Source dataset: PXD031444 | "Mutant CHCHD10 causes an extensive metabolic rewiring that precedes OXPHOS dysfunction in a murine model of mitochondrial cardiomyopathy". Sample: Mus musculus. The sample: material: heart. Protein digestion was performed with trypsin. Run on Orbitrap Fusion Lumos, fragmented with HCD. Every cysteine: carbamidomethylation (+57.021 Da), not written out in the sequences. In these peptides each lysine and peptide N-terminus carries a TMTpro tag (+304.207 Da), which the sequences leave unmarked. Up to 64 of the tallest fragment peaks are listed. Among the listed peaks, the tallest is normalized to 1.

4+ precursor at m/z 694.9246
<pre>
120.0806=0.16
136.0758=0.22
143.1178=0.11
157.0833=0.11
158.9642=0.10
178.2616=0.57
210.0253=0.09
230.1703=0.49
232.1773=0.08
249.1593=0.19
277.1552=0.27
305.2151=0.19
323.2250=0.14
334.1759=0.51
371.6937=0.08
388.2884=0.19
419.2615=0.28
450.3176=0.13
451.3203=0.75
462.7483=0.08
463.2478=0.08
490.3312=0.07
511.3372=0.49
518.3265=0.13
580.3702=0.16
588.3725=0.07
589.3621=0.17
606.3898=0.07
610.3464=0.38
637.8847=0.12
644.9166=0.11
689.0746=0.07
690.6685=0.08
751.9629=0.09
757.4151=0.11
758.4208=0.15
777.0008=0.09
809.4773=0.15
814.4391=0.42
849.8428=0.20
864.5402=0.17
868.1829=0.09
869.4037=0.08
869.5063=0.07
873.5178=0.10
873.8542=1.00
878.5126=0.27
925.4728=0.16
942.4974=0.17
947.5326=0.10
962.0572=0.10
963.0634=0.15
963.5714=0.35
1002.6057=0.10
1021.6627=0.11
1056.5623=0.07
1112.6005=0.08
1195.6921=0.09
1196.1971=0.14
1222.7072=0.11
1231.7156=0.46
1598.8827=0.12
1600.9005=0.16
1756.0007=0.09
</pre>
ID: NVAKPGLVDDFEKK
Est. probability: 0.99
Share of listed intensity explained: 30%; Organism: Mus musculus; Observed mass: 2775.669 Da; Termini: one end was not made by the enzyme; Stretches of unproven order: P5-G6, V8-D9, F11-E12
Assigned peaks:
120.0806	imm. F
305.2151	intact tag
419.2615	b1
451.3203	y1
490.3312	a2
511.3372	b4^2
518.3265	b2
580.3702	y4^2
588.3725	b6^2
589.3621	b3
637.8847	y5^2
644.9166	b7^2
690.6685	precursor-NH3^4
751.9629	b9^2
809.4773	b10^2
869.5063	y10-H2O^2
878.5126	y10^2
947.5326	b12^2
1021.6627	b4
1756.0007	y10